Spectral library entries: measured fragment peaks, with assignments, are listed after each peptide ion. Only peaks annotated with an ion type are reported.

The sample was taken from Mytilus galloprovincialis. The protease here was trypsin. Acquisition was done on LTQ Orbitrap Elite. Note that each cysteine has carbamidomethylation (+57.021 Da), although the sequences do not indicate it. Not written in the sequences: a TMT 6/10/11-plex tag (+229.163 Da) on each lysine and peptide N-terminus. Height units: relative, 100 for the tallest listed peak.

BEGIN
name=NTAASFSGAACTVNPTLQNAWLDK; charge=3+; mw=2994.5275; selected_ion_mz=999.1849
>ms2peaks
120.08:40 "imm F"
133.04:12 "imm C(cam)"
159.09:14 "imm W"
171.11:9 "int. PT-CO"
181.10:14 "int. PT-H2O"
199.11:13 "int. PT"
212.10:10 "int. NP"
230.17:69 "whole tag"
242.15:9 "int. LQ"
294.18:7 "y3-NH3 2+"
344.21:12 "b1"
376.28:80 "y1"
440.25:7 "int. PTLQ"
491.30:49 "y2"
516.30:37 "b3"
559.34:9 "a4"
587.34:81 "b4"
604.39:60 "y3"
656.36:34 "b5-H2O"
674.37:100 "b5"
790.47:62 "y4"
793.44:7 "a6"
803.42:23 "b6-H2O"
821.44:45 "b6"
861.50:30 "y5"
890.46:18 "b7-H2O"
908.47:39 "b7"
947.48:54 "b8-H2O"
965.49:71 "b8"
975.54:33 "y6"
1036.53:77 "b9"
1086.57:12 "y7-NH3"
1103.60:29 "y7"
1107.56:53 "b10"
1414.79:23 "y10"
END
Confidence: high, 99%

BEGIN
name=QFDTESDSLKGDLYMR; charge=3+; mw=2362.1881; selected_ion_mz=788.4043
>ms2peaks
104.05:5 "imm M"
112.09:5 "imm R-NH3"
120.08:8 "imm F"
136.08:24 "imm Y"
158.09:9 "y1-NH3"
175.12:45 "y1"
230.17:100 "whole tag"
289.13:17 "y2-NH3"
306.16:8 "y2"
330.23:27 "a1"
358.23:38 "b1"
452.20:5 "y3-NH3"
469.22:11 "y3"
505.30:9 "b2"
530.31:5 "int. KGD"
582.31:75 "y4"
620.32:40 "b3"
643.40:5 "int. LKGD"
656.37:12 "y9 2+"
703.36:5 "b4-H2O"
721.37:15 "b4"
754.35:18 "y6"
822.42:6 "a5"
850.41:14 "b5"
891.46:11 "b12 2+"
1052.47:28 "b7"
1139.50:7 "b8"
END
Confidence: high, 99%

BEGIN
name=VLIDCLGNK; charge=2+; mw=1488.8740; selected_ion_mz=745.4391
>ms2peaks
133.04:2 "imm C(cam)"
230.17:100 "whole tag"
301.24:28 "a1"
329.24:39 "b1"
342.20:2 "int. LID"
376.27:14 "y1"
389.15:3 "int. IDC"
414.32:5 "a2"
442.32:28 "b2"
490.31:5 "y2"
527.41:3 "a3"
547.34:18 "y3"
555.40:8 "b3"
660.42:6 "y4"
670.43:20 "b4"
802.46:8 "a5"
820.45:10 "y5"
830.46:8 "b5"
935.47:9 "y6"
943.53:2 "b6"
1000.55:4 "b7"
1048.55:4 "y7"
1161.64:8 "y8"
END
Confidence: high, 99%